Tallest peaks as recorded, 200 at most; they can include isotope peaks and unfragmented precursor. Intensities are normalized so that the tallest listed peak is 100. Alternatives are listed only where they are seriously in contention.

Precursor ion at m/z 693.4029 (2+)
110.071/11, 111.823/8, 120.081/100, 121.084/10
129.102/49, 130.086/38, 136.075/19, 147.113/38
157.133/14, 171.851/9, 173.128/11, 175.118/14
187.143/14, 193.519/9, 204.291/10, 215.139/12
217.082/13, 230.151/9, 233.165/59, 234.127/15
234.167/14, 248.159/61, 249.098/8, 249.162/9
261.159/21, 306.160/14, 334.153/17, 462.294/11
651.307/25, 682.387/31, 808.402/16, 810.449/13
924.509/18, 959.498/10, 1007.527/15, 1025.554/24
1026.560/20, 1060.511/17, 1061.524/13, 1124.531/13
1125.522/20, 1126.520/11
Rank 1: SLRPLDIETITK - 0.90
Modified residues: none | Elemental formula: C61H108N16O20 | Calculated mass: 1384.7926 Da | Source protein: Pyruvate dehydrogenase E1 component subunit beta (LOC103520085, A0A1S3DLF5) | Measured neutral mass: 1384.791 Da | Order not shown by the fragments: S1-D6, I7-E8
Fragment assignments: y1 (147.113); y2 (248.159); y4 (462.294); b6 (682.387); b8 (924.509); b9 (1025.554); y1-H2O (129.102); y1-NH3 (130.086); y2-H2O (230.151); a2 (173.128); y2 M+1 (249.162); b9 M+1 (1026.560)

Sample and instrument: Taxon: Diaphorina citri. Proteolysis: trypsin. Recorded on Q Exactive.